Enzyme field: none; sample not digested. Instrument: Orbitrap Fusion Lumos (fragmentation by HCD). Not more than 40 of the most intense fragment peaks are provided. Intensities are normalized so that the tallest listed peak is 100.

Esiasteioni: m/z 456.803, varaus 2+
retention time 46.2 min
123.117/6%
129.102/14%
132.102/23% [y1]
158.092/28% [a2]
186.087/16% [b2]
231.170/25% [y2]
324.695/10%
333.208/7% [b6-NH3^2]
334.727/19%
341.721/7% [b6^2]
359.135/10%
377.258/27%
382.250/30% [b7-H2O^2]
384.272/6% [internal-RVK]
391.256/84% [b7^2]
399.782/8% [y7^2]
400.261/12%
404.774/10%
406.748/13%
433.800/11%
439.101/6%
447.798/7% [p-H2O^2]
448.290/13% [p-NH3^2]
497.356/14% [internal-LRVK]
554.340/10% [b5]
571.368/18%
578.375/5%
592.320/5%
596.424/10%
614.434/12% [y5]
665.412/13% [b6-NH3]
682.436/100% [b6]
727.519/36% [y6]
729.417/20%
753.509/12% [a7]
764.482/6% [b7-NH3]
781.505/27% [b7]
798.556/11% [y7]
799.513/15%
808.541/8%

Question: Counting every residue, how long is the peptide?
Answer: Its length is 8 residues.

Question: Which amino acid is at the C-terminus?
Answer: Residue: leucine or isoleucine (L/I).

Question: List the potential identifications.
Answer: NALRVKVI
Match confidence: 99%

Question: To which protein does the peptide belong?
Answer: 1-phosphatidylinositol 4,5-bisphosphate phosphodiesterase beta-3 (PLCB3, Q01970), residues 726 to 733.